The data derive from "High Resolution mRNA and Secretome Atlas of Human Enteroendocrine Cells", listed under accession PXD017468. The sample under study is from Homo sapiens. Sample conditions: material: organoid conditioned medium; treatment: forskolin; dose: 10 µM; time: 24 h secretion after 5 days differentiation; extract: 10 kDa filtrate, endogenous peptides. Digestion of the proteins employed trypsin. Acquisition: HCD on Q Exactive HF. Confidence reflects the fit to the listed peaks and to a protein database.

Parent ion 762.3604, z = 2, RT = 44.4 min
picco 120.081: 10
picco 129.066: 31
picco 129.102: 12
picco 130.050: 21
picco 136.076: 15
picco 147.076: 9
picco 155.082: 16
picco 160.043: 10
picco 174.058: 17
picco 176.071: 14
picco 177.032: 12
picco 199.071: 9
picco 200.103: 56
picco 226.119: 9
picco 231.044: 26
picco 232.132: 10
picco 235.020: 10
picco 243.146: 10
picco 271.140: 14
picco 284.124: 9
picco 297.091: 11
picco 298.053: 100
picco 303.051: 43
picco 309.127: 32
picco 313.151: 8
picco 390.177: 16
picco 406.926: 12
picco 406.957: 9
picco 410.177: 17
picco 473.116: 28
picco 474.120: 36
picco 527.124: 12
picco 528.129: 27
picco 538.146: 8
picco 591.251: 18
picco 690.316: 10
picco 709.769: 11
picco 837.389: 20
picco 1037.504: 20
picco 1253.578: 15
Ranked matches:
#1 GAAASESLFVSNHAY - 99%
Chemical formula: C67H98N18O23
Precursor error: +0.7 ppm
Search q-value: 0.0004
Protein match: Fructose-bisphosphate aldolase A (ALDOA, P04075)
Organism: Homo sapiens
Precursor neutral mass: 1522.706 Da
Termini: one end was not made by the enzyme
Order not fixed by the main ion series: G1-A2, S5-E6, S7-L8, S11-N12, H13-Y15
What each peak is:
picco 120.081: 10 Imm-F
picco 129.066: 31 b2
picco 129.102: 12 none
picco 130.050: 21 none
picco 136.076: 15 Imm-Y
picco 147.076: 9 none
picco 155.082: 16 none
picco 160.043: 10 none
picco 174.058: 17 none
picco 176.071: 14 none
picco 177.032: 12 none
picco 199.071: 9 none
picco 200.103: 56 b3
picco 226.119: 9 none
picco 231.044: 26 none
picco 232.132: 10 none
picco 235.020: 10 none
picco 243.146: 10 a4
picco 271.140: 14 b4
picco 284.124: 9 none
picco 297.091: 11 none
picco 298.053: 100 none
picco 303.051: 43 none
picco 309.127: 32 none
picco 313.151: 8 none
picco 390.177: 16 y3
picco 406.926: 12 none
picco 406.957: 9 none
picco 410.177: 17 int. SNHA
picco 473.116: 28 none
picco 474.120: 36 none
picco 527.124: 12 none
picco 528.129: 27 none
picco 538.146: 8 none
picco 591.251: 18 y5
picco 690.316: 10 y6
picco 709.769: 11 none
picco 837.389: 20 y7
picco 1037.504: 20 y9
picco 1253.578: 15 y11